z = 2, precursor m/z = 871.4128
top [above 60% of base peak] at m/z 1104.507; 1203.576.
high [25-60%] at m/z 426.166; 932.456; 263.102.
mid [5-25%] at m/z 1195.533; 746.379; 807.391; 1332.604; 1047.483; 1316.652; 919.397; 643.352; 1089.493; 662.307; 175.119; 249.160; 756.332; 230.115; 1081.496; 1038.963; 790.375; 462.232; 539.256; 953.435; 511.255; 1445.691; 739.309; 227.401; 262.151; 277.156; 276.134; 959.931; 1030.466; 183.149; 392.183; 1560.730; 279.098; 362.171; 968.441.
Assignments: {"175.12": "y1+ +R", "746.38": "y6+", "932.46": "y7+ +W", "1047.48": "y8+ +D", "1104.51": "y9+ +G", "1203.58": "y10+ +V", "1316.65": "y11+ +I", "263.10": "b2+ +FD", "426.17": "b3+ +Y", "1030.47": "y8-NH3+", "249.16": "int. YI-CO", "277.16": "int. YI", "279.10": "int. DY", "392.18": "int. DYI"}
Best match: FDYIVGDWSNEQLR 0.99
Modifications: none
Calculated monoisotopic mass: 1740.8107 Da
Explained intensity: 60%
Bonds covered: 8 of 13
Protein: Transcriptional regulator (SPD_0668, A0A0H2ZN07)
Position in protein: 60-73
Order not fixed by the main ion series: F1-D2, S9-L13

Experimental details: This sample is of Streptococcus pneumoniae D39 origin. Conditions of this sample: strain: D39; material: cell lysate; medium: C+Y medium; time: exponential phase (OD600 0.2); extract: GFP-Trap pull-down. The peptides result from digestion with trypsin. Spectra from Orbitrap Exploris 480.